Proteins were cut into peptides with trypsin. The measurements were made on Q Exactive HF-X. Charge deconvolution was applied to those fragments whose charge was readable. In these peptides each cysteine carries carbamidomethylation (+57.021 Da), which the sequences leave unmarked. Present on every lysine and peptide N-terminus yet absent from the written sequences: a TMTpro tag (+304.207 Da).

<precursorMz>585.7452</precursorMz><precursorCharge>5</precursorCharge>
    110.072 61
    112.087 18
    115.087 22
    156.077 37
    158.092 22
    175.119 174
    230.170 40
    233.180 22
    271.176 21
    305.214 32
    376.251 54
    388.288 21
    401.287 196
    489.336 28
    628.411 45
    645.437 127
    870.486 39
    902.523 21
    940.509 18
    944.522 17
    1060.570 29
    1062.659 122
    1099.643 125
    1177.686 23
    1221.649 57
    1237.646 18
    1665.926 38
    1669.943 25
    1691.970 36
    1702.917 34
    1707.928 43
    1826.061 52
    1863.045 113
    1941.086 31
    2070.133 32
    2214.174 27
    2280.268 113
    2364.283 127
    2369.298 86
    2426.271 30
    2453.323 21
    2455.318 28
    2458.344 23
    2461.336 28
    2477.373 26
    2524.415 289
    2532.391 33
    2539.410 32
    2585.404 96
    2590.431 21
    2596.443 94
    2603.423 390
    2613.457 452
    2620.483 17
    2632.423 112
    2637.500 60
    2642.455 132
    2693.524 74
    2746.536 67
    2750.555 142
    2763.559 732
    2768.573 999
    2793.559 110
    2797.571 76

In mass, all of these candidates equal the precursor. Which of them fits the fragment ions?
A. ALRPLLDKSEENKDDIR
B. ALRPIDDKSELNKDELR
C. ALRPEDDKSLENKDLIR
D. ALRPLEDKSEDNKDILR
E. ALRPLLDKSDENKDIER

Chosen: D (ALRPLEDKSEDNKDILR).

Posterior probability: 99%
Annotation:
  2524.415 b14
  401.287 y3
  175.119 y1
  645.437 b3
  1099.643 b7
  1062.659 y6
  1863.045 b11
  2280.268 y14
  2637.500 b15
  376.251 b1
  1826.061 y10
  628.411 b3-NH3
  305.214 cleaved tag
  2070.133 y12
  1941.086 y11
  489.336 b2
  1177.686 y7
  158.092 y1-NH3
  271.176 y2-NH3
  112.087 imm. R-NH3
  2620.483 b15-NH3